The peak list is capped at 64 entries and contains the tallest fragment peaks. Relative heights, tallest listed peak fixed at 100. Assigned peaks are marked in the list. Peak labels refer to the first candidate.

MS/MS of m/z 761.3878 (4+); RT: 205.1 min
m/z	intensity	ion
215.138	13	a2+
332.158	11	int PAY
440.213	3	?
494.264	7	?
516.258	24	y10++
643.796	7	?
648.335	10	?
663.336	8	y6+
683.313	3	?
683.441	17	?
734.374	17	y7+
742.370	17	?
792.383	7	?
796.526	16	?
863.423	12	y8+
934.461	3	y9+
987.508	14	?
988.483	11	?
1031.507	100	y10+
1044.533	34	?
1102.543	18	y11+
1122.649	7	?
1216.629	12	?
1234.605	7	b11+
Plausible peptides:
- EISLPNMQHAIPAYYVIAPAEASSNLSR (confidence 90%)
PTMs: none
Chemical formula: C135H212N36O42S
Precursor mass error: -2.0 ppm
Matched intensity: 56%
Cleavages seen: 7 of 27
Species: Pseudomonas putida
Observed mass: 3041.522 Da
Looks chimeric with: SKQILILPGDGIGPEIMAEAVK, charge 3, m/z 760.43; its peaks: y6+ 648.335, b6+ 683.441, b7+ 796.526, y9+ 987.508, y10+ 1044.533, b11+ 1122.649

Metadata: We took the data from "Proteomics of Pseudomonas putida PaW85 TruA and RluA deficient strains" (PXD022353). The sample under study is from Pseudomonas putida KT2440. Sample details: strain: PaW85 (KT2440 isogenic); material: whole cells; genotype: wild type; medium: M9 glucose + casamino acids; time: mid-log phase. Enzyme: trypsin. Instrument | LTQ Orbitrap XL.